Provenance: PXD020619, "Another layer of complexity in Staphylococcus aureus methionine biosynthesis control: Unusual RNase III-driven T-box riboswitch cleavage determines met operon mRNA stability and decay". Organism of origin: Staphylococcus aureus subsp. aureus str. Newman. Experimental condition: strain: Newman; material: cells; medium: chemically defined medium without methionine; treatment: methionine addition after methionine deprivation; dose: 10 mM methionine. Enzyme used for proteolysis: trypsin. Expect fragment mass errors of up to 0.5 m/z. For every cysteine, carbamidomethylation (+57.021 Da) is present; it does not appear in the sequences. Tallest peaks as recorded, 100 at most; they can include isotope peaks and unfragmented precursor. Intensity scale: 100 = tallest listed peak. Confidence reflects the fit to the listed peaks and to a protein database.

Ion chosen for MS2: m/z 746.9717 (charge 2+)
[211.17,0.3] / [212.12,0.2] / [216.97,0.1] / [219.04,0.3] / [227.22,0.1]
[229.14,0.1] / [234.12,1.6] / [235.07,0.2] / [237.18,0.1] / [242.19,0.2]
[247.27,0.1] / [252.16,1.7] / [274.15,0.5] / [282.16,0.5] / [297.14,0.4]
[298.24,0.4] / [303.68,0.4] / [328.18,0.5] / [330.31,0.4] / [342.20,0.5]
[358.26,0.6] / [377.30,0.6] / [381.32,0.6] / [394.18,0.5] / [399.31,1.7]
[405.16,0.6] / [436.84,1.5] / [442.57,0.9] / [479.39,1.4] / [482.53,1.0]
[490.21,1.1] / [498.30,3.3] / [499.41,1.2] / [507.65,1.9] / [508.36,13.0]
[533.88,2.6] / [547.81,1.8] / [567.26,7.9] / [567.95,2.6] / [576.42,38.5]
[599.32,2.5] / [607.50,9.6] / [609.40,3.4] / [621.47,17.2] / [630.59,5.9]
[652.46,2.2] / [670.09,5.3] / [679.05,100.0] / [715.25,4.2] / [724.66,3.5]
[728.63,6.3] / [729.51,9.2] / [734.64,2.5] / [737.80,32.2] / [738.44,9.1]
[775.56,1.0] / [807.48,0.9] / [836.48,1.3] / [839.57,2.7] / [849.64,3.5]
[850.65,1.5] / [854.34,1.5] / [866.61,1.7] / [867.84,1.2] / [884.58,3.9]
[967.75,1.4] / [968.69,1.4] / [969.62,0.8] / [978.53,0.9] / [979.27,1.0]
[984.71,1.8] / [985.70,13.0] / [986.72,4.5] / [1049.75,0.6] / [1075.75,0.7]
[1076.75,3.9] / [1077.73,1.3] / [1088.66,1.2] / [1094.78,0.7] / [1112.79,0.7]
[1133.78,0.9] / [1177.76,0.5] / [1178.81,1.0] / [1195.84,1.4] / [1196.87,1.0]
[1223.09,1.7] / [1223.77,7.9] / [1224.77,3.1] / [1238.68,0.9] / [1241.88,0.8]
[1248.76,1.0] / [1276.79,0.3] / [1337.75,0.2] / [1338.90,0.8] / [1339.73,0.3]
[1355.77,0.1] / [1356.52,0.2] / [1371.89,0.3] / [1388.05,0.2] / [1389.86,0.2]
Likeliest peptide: LIDR[+10.0083]PIR[+10.0083]PLFPK[+8.0142] - 99%
Chemical formula: C52[13C]18H117N9[15N]10O15
Calculated mass: 1491.9284 Da
Intensity explained: 37%
Bonds covered: 5 of 11
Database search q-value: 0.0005
Protein: Polyribonucleotide nucleotidyltransferase (pnp, A6QGH3)
Protein's organism: Staphylococcus aureus
Measured neutral mass: 1491.929 Da
Fragment ions: 508.36 [b4] | 576.42 [y9 2+] | 609.40 [y5] | 621.47 [b10 2+] | 670.09 [b11 2+] | 737.80 [precursor-H2O 2+] | 884.58 [b7] | 985.70 [y8] | 986.72 [y8 iso1] | 1076.75 [b9-H2O] | 1223.77 [b10-H2O]